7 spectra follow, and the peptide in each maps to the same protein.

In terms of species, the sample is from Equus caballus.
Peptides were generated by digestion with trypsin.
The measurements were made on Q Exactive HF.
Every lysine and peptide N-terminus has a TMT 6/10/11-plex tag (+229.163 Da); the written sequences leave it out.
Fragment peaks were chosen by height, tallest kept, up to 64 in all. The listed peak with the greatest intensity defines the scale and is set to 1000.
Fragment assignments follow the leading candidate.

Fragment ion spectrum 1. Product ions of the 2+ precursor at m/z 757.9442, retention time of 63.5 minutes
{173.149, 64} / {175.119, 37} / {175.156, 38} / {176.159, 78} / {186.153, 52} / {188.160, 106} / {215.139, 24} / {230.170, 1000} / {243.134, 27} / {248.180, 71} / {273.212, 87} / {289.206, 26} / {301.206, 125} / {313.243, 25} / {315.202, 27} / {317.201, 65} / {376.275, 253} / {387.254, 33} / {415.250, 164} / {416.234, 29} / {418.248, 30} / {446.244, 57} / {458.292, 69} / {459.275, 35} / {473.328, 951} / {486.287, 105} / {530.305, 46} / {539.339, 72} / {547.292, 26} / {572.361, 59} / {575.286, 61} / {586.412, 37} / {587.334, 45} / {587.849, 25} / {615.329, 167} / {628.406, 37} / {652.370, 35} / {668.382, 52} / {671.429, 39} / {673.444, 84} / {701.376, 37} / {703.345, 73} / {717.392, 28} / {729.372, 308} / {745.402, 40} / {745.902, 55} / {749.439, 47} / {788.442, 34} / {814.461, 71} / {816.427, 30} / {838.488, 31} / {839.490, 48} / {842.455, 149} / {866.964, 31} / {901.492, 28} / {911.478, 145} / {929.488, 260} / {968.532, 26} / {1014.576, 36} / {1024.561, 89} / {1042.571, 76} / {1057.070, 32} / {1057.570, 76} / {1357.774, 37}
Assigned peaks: [(376.275, "y1"), (473.328, "y2"), (586.412, "y3"), (673.444, "y4"), (301.206, "b1"), (415.250, "b2"), (486.287, "b3"), (615.329, "b4"), (729.372, "b5"), (842.455, "b6"), (929.488, "b7"), (1042.571, "b8"), (911.478, "b7-H2O"), (1024.561, "b8-H2O"), (273.212, "a1"), (387.254, "a2"), (458.292, "a3"), (587.334, "a4"), (701.376, "a5"), (814.461, "a6"), (901.492, "a7"), (1014.576, "a8"), (749.439, "precursor-NH3^2"), (230.170, "intact tag")]
Peptide matches:
1) ANAENISIPK (very high)
Likely also present: SEEQLKEEGIEYK/3 at m/z 757.08, with b2 446.244, y2 539.339, b3 575.286, y3 668.382, b4 703.345, b5 816.427, y5 838.488

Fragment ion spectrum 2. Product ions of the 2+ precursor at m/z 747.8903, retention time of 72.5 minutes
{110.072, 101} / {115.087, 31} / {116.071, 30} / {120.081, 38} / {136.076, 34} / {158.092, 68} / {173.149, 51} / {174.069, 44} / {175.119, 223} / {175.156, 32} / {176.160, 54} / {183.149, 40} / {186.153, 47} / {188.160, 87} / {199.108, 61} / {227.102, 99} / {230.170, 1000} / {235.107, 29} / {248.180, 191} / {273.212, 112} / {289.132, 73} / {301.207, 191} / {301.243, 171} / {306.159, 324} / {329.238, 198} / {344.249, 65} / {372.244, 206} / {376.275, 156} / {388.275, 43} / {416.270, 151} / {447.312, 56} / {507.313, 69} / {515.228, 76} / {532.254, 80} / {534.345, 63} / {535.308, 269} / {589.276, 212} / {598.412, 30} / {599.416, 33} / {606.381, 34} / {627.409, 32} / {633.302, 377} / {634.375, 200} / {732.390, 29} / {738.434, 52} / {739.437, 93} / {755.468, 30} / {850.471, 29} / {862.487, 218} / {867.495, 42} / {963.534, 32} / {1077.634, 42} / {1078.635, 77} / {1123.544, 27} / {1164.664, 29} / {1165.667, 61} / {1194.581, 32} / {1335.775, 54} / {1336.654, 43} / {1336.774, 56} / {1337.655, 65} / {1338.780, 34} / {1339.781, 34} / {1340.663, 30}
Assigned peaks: [(175.119, "y1"), (306.159, "y2"), (532.254, "y4"), (633.302, "y5"), (1123.544, "y9"), (1194.581, "y10"), (301.207, "b1"), (372.244, "b2"), (535.308, "b3"), (634.375, "b4"), (862.487, "b6"), (963.534, "b7"), (158.092, "y1-NH3"), (289.132, "y2-NH3"), (515.228, "y4-NH3"), (589.276, "y10-NH3^2"), (273.212, "a1"), (344.249, "a2"), (507.313, "a3"), (606.381, "a4"), (199.108, "int(TP)"), (227.102, "int(PE)"), (235.107, "int(AY)"), (136.076, "imm(Y)"), (230.170, "intact tag")]
Peptide matches:
1) AAYVLDTPEMR (very high)

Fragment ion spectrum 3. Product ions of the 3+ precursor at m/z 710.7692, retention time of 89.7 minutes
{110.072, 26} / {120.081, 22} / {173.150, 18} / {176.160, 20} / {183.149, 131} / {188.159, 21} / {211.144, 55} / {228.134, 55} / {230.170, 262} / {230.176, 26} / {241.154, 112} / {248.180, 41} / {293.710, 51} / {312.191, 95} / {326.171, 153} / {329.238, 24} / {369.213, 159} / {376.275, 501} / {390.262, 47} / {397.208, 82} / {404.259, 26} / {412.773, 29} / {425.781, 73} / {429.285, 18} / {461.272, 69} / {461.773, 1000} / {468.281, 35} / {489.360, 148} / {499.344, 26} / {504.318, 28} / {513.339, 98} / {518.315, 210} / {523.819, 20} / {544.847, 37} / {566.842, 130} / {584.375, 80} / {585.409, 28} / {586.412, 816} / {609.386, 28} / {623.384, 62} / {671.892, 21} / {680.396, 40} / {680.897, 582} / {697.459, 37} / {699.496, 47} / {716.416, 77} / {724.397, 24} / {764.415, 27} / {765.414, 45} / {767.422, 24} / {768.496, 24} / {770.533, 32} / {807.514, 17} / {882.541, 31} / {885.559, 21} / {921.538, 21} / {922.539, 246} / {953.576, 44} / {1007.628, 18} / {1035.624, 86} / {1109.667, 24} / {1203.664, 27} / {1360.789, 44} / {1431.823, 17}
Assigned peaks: [(376.275, "y1"), (489.360, "y2"), (586.412, "y3"), (293.710, "y3^2"), (699.496, "y4"), (770.533, "y5"), (885.559, "y6"), (807.514, "b3"), (404.259, "b3^2"), (922.539, "b4"), (461.773, "b4^2"), (1035.624, "b5"), (518.315, "b5^2"), (566.842, "b6^2"), (623.384, "b7^2"), (1360.789, "b8"), (680.897, "b8^2"), (1431.823, "b9"), (716.416, "b9^2"), (671.892, "b8-H2O^2"), (1007.628, "a5"), (183.149, "int(LP-CO)"), (211.144, "int(LP)"), (326.171, "int(DLP)"), (397.208, "int(PLDA)"), (230.170, "intact tag")]
Peptide matches:
1) KGYDLPLDAIPIK (very high)

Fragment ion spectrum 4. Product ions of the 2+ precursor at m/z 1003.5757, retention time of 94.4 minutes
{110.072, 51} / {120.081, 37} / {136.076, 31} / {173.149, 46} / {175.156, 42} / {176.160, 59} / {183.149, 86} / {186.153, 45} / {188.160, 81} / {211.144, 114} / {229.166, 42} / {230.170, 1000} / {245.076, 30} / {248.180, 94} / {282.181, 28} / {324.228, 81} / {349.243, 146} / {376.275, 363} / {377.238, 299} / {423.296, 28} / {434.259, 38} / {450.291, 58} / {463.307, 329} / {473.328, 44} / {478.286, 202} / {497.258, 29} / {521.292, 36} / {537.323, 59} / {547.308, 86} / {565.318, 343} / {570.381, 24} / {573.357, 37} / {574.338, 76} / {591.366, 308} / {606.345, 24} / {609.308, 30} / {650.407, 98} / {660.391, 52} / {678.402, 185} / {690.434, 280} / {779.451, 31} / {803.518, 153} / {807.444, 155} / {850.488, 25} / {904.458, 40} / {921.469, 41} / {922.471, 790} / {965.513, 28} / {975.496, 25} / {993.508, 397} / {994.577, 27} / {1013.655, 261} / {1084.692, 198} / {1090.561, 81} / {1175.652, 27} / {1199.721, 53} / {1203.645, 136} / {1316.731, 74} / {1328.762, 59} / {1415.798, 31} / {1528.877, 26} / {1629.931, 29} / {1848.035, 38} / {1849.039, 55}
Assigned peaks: [(376.275, "y1"), (463.307, "y2"), (591.366, "y3"), (690.434, "y4"), (803.518, "y5"), (1013.655, "y7"), (1084.692, "y8"), (1199.721, "y9"), (1328.762, "y10"), (1528.877, "y12"), (1629.931, "y13"), (377.238, "b1"), (478.286, "b2"), (565.318, "b3"), (678.402, "b4"), (807.444, "b5"), (922.471, "b6"), (993.508, "b7"), (1090.561, "b8"), (1203.645, "b9"), (1316.731, "b10"), (1415.798, "b11"), (573.357, "y3-H2O"), (574.338, "y3-NH3"), (547.308, "b3-H2O"), (660.391, "b4-H2O"), (904.458, "b6-H2O"), (975.496, "b7-H2O"), (349.243, "a1"), (450.291, "a2"), (537.323, "a3"), (650.407, "a4"), (779.451, "a5"), (965.513, "a7"), (1175.652, "a9"), (994.577, "precursor-H2O^2"), (183.149, "int(PI-CO)"), (211.144, "int(PI)"), (245.076, "int(ED)"), (282.181, "int(API)"), (324.228, "int(PII)"), (423.296, "int(PIIV)"), (120.081, "imm(F)"), (230.170, "intact tag")]
Peptide matches:
1) FTSIEDAPIIVQSK (very high)

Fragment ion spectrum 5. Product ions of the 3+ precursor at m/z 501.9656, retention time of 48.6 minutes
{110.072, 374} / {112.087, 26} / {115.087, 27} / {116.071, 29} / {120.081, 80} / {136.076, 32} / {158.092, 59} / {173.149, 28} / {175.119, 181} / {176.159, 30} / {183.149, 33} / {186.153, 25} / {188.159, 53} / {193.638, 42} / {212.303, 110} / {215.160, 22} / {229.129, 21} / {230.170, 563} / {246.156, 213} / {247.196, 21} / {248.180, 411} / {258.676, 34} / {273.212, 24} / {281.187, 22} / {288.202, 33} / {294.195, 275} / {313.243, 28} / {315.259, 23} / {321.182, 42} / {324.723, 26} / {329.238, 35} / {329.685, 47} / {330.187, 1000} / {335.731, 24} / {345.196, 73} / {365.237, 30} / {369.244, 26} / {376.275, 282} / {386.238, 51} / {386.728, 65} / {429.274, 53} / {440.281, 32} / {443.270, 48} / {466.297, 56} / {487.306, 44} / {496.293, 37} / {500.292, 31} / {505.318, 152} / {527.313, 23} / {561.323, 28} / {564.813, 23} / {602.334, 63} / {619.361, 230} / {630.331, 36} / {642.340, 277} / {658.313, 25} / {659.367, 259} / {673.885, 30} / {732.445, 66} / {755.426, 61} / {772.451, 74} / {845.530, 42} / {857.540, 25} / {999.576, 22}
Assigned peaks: [(376.275, "y1"), (505.318, "y2"), (619.361, "y3"), (732.445, "y4"), (845.530, "y5"), (193.638, "b1^2"), (659.367, "b4"), (330.187, "b4^2"), (772.451, "b5"), (386.728, "b5^2"), (443.270, "b6^2"), (999.576, "b7"), (500.292, "b7^2"), (564.813, "b8^2"), (487.306, "y2-H2O"), (602.334, "y3-NH3"), (440.281, "b2-NH3"), (527.313, "b3-NH3"), (642.340, "b4-NH3"), (321.182, "b4-H2O^2"), (755.426, "b5-NH3"), (496.293, "precursor-NH3^3"), (112.087, "imm(R-NH3)"), (230.170, "intact tag")]
Peptide matches:
1) RASDILNEK (very high)

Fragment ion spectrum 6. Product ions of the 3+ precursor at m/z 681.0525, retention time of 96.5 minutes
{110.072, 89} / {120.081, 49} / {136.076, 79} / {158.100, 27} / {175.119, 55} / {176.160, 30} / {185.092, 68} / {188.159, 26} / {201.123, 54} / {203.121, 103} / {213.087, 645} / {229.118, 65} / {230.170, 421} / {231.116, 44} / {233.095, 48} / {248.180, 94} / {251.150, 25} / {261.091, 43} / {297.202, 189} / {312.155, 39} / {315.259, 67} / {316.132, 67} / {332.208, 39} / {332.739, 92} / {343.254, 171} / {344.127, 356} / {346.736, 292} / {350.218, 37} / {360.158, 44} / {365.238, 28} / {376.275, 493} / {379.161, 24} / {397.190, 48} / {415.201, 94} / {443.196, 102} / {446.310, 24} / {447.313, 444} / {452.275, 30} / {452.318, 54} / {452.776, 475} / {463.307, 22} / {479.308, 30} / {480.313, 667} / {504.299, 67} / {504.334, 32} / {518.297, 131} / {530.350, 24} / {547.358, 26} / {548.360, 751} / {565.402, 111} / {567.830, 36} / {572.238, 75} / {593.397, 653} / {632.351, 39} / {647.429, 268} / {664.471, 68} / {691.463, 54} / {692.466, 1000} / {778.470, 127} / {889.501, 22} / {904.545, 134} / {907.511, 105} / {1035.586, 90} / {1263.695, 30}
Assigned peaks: [(376.275, "y1"), (447.313, "y2"), (548.360, "y3"), (647.429, "y4"), (778.470, "y5"), (907.511, "y6"), (343.254, "b1"), (480.313, "b2"), (593.397, "b3"), (297.202, "b3^2"), (692.466, "b4"), (346.736, "b4^2"), (904.545, "b6"), (452.776, "b6^2"), (1035.586, "b7"), (518.297, "b7^2"), (567.830, "b8^2"), (1263.695, "b9"), (632.351, "b9^2"), (530.350, "y3-H2O"), (889.501, "y6-H2O"), (315.259, "a1"), (452.318, "a2"), (565.402, "a3"), (664.471, "a4"), (185.092, "int(PD-CO)"), (201.123, "int(VT)"), (203.121, "int(MV-CO)"), (213.087, "int(PD)"), (229.118, "int(VE)"), (231.116, "int(MV)"), (233.095, "int(EM-CO)"), (251.150, "int(HI)"), (261.091, "int(EM)"), (312.155, "int(VPD)"), (344.127, "int(PDM)"), (350.218, "int(HIV)"), (360.158, "int(MVE)"), (443.196, "int(VPDM)"), (572.238, "int(PDMVE)"), (110.072, "imm(H)"), (230.170, "intact tag")]
Peptide matches:
1) IHIVPDMVEMVTAK (very high)

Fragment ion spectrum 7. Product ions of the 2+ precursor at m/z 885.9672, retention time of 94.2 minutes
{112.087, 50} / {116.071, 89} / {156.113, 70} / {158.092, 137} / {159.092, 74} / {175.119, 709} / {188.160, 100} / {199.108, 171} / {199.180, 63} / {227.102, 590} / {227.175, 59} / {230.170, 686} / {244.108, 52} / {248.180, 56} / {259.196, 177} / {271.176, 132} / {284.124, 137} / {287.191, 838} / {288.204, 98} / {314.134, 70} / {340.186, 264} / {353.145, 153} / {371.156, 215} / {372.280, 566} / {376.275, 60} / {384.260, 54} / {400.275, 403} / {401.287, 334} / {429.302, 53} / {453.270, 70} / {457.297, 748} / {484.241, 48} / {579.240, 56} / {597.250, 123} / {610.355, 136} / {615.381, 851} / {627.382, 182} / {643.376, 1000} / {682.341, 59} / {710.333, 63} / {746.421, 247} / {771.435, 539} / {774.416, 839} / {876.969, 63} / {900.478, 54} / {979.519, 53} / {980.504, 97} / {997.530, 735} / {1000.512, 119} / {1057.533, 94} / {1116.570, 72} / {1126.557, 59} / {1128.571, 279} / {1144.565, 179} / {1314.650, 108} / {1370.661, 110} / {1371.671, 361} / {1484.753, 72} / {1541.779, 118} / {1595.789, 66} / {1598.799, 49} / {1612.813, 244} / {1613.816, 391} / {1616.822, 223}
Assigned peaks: [(175.119, "y1"), (288.204, "y2"), (401.287, "y3"), (627.382, "y5"), (771.435, "y7"), (900.478, "y8"), (997.530, "y9"), (1128.571, "y10"), (1314.650, "y11"), (1371.671, "y12"), (1484.753, "y13"), (287.191, "b1"), (400.275, "b2"), (457.297, "b3"), (643.376, "b4"), (774.416, "b5"), (1000.512, "b7"), (1057.533, "b8"), (1144.565, "b9"), (1370.661, "b11"), (158.092, "y1-NH3"), (271.176, "y2-NH3"), (384.260, "y3-NH3"), (610.355, "y5-NH3"), (979.519, "y9-H2O"), (980.504, "y9-NH3"), (1126.557, "b9-H2O"), (259.196, "a1"), (372.280, "a2"), (429.302, "a3"), (615.381, "a4"), (746.421, "a5"), (1116.570, "a9"), (876.969, "precursor-H2O^2"), (199.108, "int(PE-CO)"), (199.180, "int(IL-CO)"), (227.102, "int(PE)"), (227.175, "int(IL)"), (244.108, "int(GW)"), (284.124, "int(PEG)"), (314.134, "int(SPE)"), (340.186, "int(PEI)"), (371.156, "int(PEGS)"), (453.270, "int(PEIL)"), (597.250, "int(PEGSPE)"), (112.087, "imm(R-NH3)"), (159.092, "imm(W)"), (230.170, "intact tag")]
Peptide matches:
1) GIGWMPEGSPEILR (very high)

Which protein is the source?
Nebulin (NEB, F6U1P4).